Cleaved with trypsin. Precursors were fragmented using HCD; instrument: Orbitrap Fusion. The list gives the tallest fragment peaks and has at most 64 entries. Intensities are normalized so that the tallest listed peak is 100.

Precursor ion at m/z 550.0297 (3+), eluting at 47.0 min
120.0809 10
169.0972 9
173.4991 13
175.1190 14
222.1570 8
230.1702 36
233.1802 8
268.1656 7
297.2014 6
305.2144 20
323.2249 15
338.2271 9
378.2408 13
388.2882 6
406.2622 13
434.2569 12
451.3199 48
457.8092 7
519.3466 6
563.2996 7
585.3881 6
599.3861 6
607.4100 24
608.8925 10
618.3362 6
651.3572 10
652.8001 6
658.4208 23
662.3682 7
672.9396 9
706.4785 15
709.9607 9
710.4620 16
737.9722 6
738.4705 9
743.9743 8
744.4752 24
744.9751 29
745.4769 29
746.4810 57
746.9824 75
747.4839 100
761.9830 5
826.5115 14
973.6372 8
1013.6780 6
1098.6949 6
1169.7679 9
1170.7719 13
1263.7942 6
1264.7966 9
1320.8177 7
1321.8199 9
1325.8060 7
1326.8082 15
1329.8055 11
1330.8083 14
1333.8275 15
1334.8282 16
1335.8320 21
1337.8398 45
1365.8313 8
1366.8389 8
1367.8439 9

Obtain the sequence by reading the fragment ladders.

The precursor at m/z 550.0297, charge 3+, has a neutral mass of 1647.067 Da.

y ladder, read from the C-terminal end, beginning with water plus a proton (19.018):
y1 451.3199: +432.3021 = K(+304.21)
y(n) 607.4100: +156.0901 = a gap that may be R, or G + V (this step gives no order)
y(n) 706.4785: +99.0685 = V
y(n) 973.6372: +267.1587 = a stretch of undetermined residues
What remains between the final y ion and the whole peptide (MH+)? 674.44 = a stretch of undetermined residues

For the b series, read from the N-terminus and start from a proton (1.007):
b1 406.2622: +405.2549 = T with the terminal +304.21
b2 519.3466: +113.0844 = L/I
b(n) 1098.6949: +579.3483 = a gap that may be K(+304.21) + M(+15.99) (this step gives no order)
Step from the final b ion to the whole peptide (MH+ - H2O): 531.37 = a gap that may be K(+304.21) + V (this step gives no order)

Between the cleavages of b 519.3466 and y 973.6372, by the precursor mass: 156.10 = R
Between the cleavages of b 1098.6949 and y 607.4100, by the precursor mass: 57.02 = G
Between the cleavages of b 1098.6949 and y 451.3199, by the precursor mass: 99.07 = V

From these steps alone: [TMTpro]-TLR<267.1587>VGVK[TMTpro]. Read L as L or I.

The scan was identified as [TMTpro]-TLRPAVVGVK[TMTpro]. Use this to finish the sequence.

PAV accounts for the 267.1587 gap (calc. 267.158).
Total: 1647.069 Da calculated, 1647.067 Da from the precursor.

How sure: 0.99
Matched peaks:
m/z 451.3199: y(1)
m/z 607.4100: y(3)
m/z 706.4785: y(4)
m/z 973.6372: y(7)
m/z 406.2622: b(1)
m/z 519.3466: b(2)
m/z 338.2271: b(3) 2+
m/z 1098.6949: b(8)
m/z 599.3861: b(9) 2+
m/z 658.4208: b(3)-NH3
m/z 378.2408: b(4)-NH3 2+
m/z 826.5115: b(5)-NH3
m/z 305.2144: cleaved tag